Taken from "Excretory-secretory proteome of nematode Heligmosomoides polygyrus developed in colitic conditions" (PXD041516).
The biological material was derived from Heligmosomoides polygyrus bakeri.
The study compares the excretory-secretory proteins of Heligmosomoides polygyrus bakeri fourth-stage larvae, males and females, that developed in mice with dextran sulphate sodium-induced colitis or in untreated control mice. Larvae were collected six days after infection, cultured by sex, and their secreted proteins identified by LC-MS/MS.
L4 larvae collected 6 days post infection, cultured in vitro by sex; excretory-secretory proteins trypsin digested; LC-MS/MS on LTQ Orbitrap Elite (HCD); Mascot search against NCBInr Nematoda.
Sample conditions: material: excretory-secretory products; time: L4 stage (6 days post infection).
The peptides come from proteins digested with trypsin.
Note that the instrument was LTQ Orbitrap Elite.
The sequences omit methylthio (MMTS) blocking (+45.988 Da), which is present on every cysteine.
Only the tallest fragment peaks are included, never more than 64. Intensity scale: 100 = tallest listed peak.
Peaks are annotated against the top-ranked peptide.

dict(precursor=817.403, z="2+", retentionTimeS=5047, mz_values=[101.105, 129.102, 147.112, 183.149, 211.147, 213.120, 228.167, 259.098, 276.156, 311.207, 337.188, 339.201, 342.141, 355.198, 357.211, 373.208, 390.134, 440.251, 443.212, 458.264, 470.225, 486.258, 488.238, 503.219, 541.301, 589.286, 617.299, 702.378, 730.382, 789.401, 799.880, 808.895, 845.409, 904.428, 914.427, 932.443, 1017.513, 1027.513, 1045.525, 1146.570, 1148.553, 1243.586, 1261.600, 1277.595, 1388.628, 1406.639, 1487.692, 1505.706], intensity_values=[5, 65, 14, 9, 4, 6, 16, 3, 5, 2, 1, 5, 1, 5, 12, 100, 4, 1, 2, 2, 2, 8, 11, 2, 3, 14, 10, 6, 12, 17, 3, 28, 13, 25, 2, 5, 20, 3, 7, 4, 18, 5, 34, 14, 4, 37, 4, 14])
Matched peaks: 129.102 -> y1-18, 147.112 -> y1, 211.147 -> b2-17, 276.156 -> y2, 339.201 -> b3-18, 355.198 -> y3-18, 357.211 -> b3, 373.208 -> y3, 390.134 -> EEM internal, 458.264 -> a4, 470.225 -> y4-18, 486.258 -> b4, 488.238 -> y4, 503.219 -> EEMI internal, 589.286 -> y5, 617.299 -> b5, 730.382 -> b6, 789.401 -> y7, 808.895 -> precursor-17^2, 845.409 -> b7, 904.428 -> y8, 914.427 -> b8-18, 932.443 -> b8, 1017.513 -> y9, 1027.513 -> b9-18, 1045.525 -> b9, 1146.570 -> b10, 1148.553 -> y10, 1243.586 -> b11-18, 1261.600 -> b11, 1277.595 -> y11, 1388.628 -> y12-18, 1406.639 -> y12, 1487.692 -> b13, 1505.706 -> y13
Sequence: KVEEMIDSITDPEK
Certainty: firm, 99%
Other possibilities: none close
Modified residues: none; Formula: C69H116N16O27S; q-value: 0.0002; From protein: F-BAR domain-containing protein (HPBE_LOCUS9834, A0A3P7ZEG5); Observed mass: 1632.791 Da; Order not fixed by the main ion series: none